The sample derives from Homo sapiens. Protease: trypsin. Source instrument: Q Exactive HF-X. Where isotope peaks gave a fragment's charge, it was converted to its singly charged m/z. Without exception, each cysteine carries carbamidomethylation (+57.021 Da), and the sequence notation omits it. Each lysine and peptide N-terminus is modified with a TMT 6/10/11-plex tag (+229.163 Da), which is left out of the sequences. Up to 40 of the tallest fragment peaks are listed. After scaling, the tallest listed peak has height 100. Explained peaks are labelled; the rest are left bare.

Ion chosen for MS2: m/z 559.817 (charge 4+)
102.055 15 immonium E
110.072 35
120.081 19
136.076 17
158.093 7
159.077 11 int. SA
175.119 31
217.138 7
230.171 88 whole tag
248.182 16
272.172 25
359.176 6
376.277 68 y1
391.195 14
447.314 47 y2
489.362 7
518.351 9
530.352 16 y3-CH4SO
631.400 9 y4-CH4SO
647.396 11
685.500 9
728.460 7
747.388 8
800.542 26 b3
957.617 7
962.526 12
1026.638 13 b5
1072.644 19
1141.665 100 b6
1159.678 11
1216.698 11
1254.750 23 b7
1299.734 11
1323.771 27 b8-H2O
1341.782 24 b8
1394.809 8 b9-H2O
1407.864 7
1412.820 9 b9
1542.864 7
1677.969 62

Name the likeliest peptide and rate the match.
VKNPEDLSAETM(ox)AK (confidence 99%)